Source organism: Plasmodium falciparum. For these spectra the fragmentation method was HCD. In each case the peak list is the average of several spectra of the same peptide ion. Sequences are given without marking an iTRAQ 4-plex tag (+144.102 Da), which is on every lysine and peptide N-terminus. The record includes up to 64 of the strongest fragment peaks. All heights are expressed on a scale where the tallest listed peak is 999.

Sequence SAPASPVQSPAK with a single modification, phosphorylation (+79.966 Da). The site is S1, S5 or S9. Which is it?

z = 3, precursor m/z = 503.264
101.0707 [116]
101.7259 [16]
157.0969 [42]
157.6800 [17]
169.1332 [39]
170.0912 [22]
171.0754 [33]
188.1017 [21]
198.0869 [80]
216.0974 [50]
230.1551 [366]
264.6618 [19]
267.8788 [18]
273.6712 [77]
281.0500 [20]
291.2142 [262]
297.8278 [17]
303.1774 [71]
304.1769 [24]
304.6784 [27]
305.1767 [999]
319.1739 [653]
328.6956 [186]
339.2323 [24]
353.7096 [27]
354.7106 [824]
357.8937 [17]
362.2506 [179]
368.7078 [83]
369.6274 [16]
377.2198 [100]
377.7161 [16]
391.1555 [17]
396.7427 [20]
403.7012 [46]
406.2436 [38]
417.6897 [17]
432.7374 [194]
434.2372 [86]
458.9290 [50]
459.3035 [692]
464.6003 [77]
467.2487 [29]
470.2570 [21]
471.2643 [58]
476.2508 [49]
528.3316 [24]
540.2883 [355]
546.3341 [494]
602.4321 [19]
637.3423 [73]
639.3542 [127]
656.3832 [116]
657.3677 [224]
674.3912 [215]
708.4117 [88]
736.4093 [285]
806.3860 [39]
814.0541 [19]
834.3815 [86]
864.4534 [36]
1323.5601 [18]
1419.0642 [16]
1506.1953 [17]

It is on S5, making the peptide SAPAS(+79.97)PVQSPAK. The fragment evidence, b2 at 303.1774 and b4 at 471.2643, agrees with S5 but not with S1. y4 at 546.3341, y5 at 674.3912 and b7 at 834.3815 can be matched with the modification on S5, but not with it on S9.

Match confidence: near certain
Interpreted peaks:
y3	459.3035
y4	546.3341
y3²⁺	230.1551
b5-H3PO4	540.2883
b7-H3PO4	736.4093
y1	291.2142
y5-NH3	657.3677
y5	674.3912
y5-H2O²⁺	328.6956
y2	362.2506
immonium Q	101.0707
y5-H2O	656.3832
b7	834.3815
int. QS-H2O	198.0869
y4²⁺	273.6712
b6-H3PO4	637.3423
b2	303.1774
b4	471.2643
int. QS	216.0974
a7	806.3860
y4-H2O	528.3316
b2+i	304.1769
int. QS-CO	188.1017